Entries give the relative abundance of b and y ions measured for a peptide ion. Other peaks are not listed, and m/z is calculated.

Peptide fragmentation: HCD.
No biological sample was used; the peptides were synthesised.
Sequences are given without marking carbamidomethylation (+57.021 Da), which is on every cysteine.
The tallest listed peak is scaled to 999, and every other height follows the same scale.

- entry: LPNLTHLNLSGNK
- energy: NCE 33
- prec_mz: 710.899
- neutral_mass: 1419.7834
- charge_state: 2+
147.113 = 229 y1, 211.144 = 134 b2, 261.156 = 146 y2, 318.177 = 181 y3, 325.187 = 440 b3
405.209 = 237 y4, 438.271 = 104 b4, 441.743 = 60 y8++, 452.256 = 59 b8++, 492.267 = 75 y9++
518.293 = 99 y5, 539.319 = 41 b5, 548.809 = 73 y10++, 605.831 = 178 y11++, 632.336 = 282 y6
654.357 = 999 y12++, 676.378 = 162 b6, 745.420 = 319 y7, 789.462 = 72 b7, 882.479 = 492 y8
903.505 = 142 b8, 983.527 = 581 y9, 1016.589 = 79 b9, 1096.611 = 222 y10, 1103.621 = 37 b10
1160.642 = 22 b11, 1210.654 = 292 y11, 1274.685 = 62 b12, 1307.707 = 82 y12

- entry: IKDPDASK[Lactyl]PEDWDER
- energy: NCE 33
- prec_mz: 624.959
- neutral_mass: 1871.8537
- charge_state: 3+
175.119 = 118 y1, 242.186 = 25 b2, 304.162 = 377 y2, 357.213 = 67 b3, 419.188 = 42 y3
464.243 = 32 b8++, 473.699 = 270 y7++, 569.293 = 24 b5, 605.268 = 175 y4, 640.330 = 66 b6
720.295 = 191 y5, 727.362 = 81 b7, 849.337 = 153 y6, 927.478 = 65 b8, 946.390 = 999 y7

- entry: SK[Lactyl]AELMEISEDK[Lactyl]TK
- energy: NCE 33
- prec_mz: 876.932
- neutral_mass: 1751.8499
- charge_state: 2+
147.113 = 254 y1, 288.155 = 474 b2, 359.193 = 352 b3, 448.277 = 147 y3, 488.235 = 111 b4
753.356 = 194 b12++, 779.378 = 211 y6, 892.462 = 210 y7, 1021.505 = 340 y8, 1152.545 = 289 y9
1265.629 = 999 y10, 1394.672 = 134 y11, 1465.709 = 241 y12

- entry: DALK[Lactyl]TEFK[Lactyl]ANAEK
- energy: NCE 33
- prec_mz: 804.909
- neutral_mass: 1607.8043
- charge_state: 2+
147.113 = 120 y1, 187.071 = 210 b2, 276.155 = 62 y2, 300.155 = 191 b3, 347.193 = 110 y3
461.235 = 247 y4, 500.271 = 80 b4, 532.273 = 318 y5, 539.277 = 39 b8++, 601.319 = 30 b5
655.335 = 31 y10++, 667.335 = 57 b11++, 732.389 = 156 y6, 879.457 = 300 y7, 1008.500 = 380 y8
1109.547 = 999 y9, 1148.583 = 68 b9, 1262.626 = 17 b10, 1309.663 = 236 y10

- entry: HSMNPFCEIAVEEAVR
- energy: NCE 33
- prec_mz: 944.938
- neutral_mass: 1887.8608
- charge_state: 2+
175.119 = 999 y1, 225.098 = 409 b2, 470.182 = 165 b4, 474.267 = 98 y4, 773.415 = 85 y7
886.499 = 92 y8, 1175.573 = 167 y10, 1322.641 = 184 y11, 1419.694 = 403 y12

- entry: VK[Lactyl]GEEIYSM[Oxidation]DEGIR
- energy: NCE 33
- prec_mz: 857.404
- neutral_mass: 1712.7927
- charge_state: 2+
175.119 = 404 y1, 288.203 = 36 y2, 300.192 = 999 b2, 345.224 = 360 y3, 357.213 = 382 b3
474.267 = 592 y4, 486.256 = 201 b4, 589.294 = 166 y5, 615.298 = 112 b5, 728.383 = 51 b6
736.329 = 143 y6, 807.869 = 40 y13++, 823.361 = 458 y7, 986.425 = 967 y8, 1099.509 = 418 y9
1228.551 = 311 y10, 1357.594 = 100 y11, 1414.615 = 969 y12, 1614.732 = 31 y13

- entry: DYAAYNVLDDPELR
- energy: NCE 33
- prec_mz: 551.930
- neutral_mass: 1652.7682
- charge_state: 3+
175.119 = 170 y1, 257.653 = 77 y4++, 279.098 = 177 b2, 288.203 = 219 y2, 315.166 = 21 y5++
350.135 = 186 b3, 417.246 = 34 y3, 421.172 = 155 b4, 514.298 = 999 y4, 584.235 = 63 b5
629.325 = 167 y5, 698.278 = 56 b6, 744.352 = 399 y6, 797.346 = 69 b7, 857.436 = 281 y7
956.505 = 44 y8, 1070.548 = 28 y9

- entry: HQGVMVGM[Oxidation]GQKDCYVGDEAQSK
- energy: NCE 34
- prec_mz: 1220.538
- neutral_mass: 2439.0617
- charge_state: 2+
147.113 = 170 y1, 234.145 = 530 y2, 266.125 = 980 b2, 362.203 = 256 y3, 422.215 = 686 b4
433.241 = 389 y4, 553.255 = 468 b5, 562.283 = 489 y5, 652.324 = 421 b6, 734.332 = 999 y7
833.400 = 380 y8, 1041.460 = 314 b10